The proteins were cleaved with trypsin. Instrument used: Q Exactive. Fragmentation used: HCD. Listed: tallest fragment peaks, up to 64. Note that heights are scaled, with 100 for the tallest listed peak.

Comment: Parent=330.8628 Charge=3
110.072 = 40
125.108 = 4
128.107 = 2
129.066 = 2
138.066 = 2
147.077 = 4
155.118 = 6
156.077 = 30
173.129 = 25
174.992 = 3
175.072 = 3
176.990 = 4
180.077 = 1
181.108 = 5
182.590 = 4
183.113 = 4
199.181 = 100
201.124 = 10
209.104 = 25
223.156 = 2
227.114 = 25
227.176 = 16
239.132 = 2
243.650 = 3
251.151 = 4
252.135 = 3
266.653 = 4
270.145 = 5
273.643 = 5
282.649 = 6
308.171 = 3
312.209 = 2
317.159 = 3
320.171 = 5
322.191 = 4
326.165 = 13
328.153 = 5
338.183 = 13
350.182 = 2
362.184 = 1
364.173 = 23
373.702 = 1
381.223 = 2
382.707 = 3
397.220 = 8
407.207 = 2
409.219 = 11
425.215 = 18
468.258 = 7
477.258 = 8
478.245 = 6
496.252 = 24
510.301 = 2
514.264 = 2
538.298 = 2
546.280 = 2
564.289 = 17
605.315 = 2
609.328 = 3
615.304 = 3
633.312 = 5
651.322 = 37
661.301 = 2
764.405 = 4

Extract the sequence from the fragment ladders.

A precursor at m/z 330.8628 with charge 3+ means a neutral mass of 989.567 Da.

Starting from water plus a proton (19.018), the y series reads from the C-terminus:
y1 156.077: +137.059 = H
y2 227.114: +71.037 = A
y3 364.173: +137.059 = H
y4 477.258: +113.085 = L/I
y5 564.289: +87.031 = S
y6 651.322: +87.033 = S
y7 764.405: +113.083 = L/I
End of the y ladder to MH+: 226.17 = a mass that would fit L/I + L/I

That gives {226.17}LSSLHAH; these steps do not settle the rest. I and L are not distinguished.

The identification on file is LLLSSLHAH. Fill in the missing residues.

LL weighs 226.168, for the gap of 226.17.
Whole peptide: calculated 989.566 Da, measured 989.567.

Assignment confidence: confident
Fragment matches: 110.072 imm(H), 138.066 y(1)-H2O, 147.077 int. SS-CO, 156.077 y(1), 173.129 int. LS-CO, 175.072 int. SS, 182.590 y(3)++, 183.113 int. LS-H2O, 199.181 a(2), 201.124 int. LS, 209.104 y(2)-H2O, 223.156 int. LH-CO, 227.114 y(2), 227.176 b(2), 239.132 y(4)++, 251.151 int. LH, 273.643 y(5)-H2O++, 282.649 y(5)++, 317.159 y(6)-H2O++, 320.171 int. SLH-H2O, 322.191 int. LHA, 326.165 y(6)++, 338.183 int. SLH, 364.173 y(3), 373.702 y(7)-H2O++, 382.707 y(7)++, 409.219 int. SLHA, 425.215 int. SSLH, 477.258 y(4), 546.280 y(5)-H2O, 564.289 y(5), 633.312 y(6)-H2O, 651.322 y(6), 764.405 y(7)